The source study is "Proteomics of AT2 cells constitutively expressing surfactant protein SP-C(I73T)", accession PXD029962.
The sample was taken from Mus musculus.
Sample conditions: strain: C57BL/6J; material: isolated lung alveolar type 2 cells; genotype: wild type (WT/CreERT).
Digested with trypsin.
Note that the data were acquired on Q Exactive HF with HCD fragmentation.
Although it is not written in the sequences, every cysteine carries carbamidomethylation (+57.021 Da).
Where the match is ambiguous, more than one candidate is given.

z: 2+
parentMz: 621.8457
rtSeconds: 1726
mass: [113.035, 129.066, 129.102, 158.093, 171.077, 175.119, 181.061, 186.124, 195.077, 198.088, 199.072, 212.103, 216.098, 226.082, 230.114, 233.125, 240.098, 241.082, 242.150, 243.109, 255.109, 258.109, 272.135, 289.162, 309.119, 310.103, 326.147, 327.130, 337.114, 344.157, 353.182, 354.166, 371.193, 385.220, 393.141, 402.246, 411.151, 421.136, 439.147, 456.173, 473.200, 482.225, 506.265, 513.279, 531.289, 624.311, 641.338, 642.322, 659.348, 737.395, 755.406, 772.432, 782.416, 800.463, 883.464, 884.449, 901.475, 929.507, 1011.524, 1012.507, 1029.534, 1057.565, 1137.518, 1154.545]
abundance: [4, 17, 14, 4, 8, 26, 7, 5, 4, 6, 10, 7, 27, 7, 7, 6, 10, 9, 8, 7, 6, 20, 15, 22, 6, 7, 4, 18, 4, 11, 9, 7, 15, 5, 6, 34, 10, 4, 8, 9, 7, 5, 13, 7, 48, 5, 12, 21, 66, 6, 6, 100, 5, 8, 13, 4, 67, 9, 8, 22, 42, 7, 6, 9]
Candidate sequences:
- GKQEAQLLAER - 90%
Elemental formula: C52H91N17O18 | Matched intensity: 11% | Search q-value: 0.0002 | Protein match: Nuclear mitotic apparatus protein 1 (Numa1, E9Q7G0) | Protein positions: 442-452 | Taxon: Mus musculus | Observed mass: 1241.677 Da
Peak assignments: 158.093 y1-NH3, 175.119 y1, 186.124 b2, 624.311 b6-H2O, 642.322 b6, 737.395 b7-H2O, 755.406 b7, 800.463 y7, 929.507 y8, 1057.565 y9